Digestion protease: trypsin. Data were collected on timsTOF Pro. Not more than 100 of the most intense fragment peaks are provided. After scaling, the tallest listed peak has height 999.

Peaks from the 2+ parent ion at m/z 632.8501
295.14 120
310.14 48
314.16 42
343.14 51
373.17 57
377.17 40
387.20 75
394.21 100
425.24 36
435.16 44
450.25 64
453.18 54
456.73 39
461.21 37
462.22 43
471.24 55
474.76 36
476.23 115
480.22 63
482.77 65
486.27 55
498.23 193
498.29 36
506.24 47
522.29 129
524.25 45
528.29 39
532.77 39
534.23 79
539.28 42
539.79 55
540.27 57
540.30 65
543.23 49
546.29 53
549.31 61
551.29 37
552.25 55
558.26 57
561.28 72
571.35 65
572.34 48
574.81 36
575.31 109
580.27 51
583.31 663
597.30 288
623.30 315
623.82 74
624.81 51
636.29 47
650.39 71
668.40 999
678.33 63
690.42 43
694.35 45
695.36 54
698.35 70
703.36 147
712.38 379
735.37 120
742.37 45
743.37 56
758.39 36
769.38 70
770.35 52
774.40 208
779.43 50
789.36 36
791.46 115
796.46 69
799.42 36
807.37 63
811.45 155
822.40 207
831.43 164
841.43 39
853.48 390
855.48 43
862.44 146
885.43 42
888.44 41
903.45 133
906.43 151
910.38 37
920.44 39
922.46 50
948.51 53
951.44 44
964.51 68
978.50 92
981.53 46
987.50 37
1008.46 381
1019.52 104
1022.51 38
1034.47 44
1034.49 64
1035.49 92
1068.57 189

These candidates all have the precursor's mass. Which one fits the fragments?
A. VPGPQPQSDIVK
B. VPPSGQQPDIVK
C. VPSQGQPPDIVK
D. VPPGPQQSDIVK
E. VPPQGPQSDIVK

The answer is VPSQGQPPDIVK, option C. Matched b and y ions stand at 4 for A, 7 for B, 11 for C, 5 for D and 5 for E.

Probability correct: 99%
Fragment annotation:
310.14  internal-PPD
394.21  b4-H2O+
425.24  internal-PDIV
498.23  internal-PSQGQ
522.29  internal-PPDIV
571.35  y5+
574.81  y11-NH3++
580.27  b6-NH3+
583.31  y11++
597.30  b6+
650.39  y6-H2O+
668.40  y6+
694.35  b7+
779.43  y7-NH3+
796.46  y7+
853.48  y8+
906.43  b9+
964.51  y9-NH3+
981.53  y9+
1019.52  b10+
1068.57  y10+